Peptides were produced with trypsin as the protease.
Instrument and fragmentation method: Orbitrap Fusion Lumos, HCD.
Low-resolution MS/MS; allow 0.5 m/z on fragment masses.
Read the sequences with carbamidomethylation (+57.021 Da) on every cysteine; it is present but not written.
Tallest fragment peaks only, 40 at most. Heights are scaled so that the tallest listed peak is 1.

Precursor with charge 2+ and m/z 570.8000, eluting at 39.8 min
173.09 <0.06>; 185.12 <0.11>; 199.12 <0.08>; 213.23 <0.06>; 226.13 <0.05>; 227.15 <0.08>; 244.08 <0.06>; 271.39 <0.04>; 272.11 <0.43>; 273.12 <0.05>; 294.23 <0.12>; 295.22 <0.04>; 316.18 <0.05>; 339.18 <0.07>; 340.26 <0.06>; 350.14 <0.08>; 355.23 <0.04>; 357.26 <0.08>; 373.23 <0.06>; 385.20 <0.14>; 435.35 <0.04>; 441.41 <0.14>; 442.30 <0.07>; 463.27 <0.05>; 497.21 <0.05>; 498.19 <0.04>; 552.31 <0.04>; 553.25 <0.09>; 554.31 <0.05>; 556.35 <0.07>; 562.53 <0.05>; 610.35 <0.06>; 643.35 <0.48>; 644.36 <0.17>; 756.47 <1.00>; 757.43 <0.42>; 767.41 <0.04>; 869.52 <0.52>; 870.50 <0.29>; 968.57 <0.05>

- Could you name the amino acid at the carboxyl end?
  K (lysine).

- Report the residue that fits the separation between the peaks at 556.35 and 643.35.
  gap=87.00; residue=serine (S); residue mass=87.03

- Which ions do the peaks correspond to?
  173.09 → b2
244.08 → a3
272.11 → b3
294.23 → y2
357.26 → a4
385.20 → b4
435.35 → y7^2
441.41 → y3
556.35 → y4
643.35 → y5
644.36 → y5+i
756.47 → y6
757.43 → y6+i
869.52 → y7
870.50 → y7+i
968.57 → y8

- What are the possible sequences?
  GDVIISDFFK
Match probability: 99%

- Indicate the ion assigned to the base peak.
  What appears at m/z 756.47 is y6, namely the last 6 residues (ISDFFK), charge 1+.